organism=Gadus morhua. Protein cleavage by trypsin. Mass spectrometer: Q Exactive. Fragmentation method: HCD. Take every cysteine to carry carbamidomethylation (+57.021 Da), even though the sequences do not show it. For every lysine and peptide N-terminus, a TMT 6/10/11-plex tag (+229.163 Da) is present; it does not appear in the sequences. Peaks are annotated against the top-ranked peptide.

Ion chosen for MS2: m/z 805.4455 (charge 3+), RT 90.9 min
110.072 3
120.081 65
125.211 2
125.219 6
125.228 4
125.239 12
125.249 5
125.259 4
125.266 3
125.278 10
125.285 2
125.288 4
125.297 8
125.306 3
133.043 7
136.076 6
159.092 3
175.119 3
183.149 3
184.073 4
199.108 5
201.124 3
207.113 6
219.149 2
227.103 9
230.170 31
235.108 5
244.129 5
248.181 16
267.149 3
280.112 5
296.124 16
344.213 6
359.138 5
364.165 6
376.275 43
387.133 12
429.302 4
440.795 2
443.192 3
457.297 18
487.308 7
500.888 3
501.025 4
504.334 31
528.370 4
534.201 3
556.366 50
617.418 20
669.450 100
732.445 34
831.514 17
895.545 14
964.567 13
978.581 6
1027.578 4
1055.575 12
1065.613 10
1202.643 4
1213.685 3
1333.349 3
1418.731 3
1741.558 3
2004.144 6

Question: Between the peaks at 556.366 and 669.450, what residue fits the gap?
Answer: The residue matching the gap of 113.084 is leucine or isoleucine (L/I), residue mass 113.084.

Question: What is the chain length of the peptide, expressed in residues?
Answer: 16 residues.

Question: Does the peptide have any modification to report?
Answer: None.

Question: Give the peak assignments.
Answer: 376.275 -> y1 +K | 504.334 -> y2 +Q | 617.418 -> y3 +L | 732.445 -> y4 +D | 831.514 -> y5 +V | 978.581 -> y6 +F | 1065.613 -> y7 +S | 344.213 -> b1 +N | 457.297 -> b2 +L | 556.366 -> b3 +V | 669.450 -> b4 +L | 895.545 -> b6 +PE | 1055.575 -> b7 +C | 1202.643 -> b8 +F | 487.308 -> y2-NH3 | 1418.731 -> b10-H2O | 429.302 -> a2 | 528.370 -> a3 | 1027.578 -> a7 | 199.108 -> internal PE-CO | 207.113 -> internal FS-CO | 227.103 -> internal PE | 235.108 -> internal FS | 387.133 -> internal PEC | 534.201 -> internal PECF | 120.081 -> imm(F) | 133.043 -> imm(C(cam)) | 230.170 -> intact tag

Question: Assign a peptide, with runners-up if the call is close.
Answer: NLVLPECFFSFVDLQK
Match probability: 99%

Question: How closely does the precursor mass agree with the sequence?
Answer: The calculated m/z comes out at 805.4447, for an error of +1.0 ppm.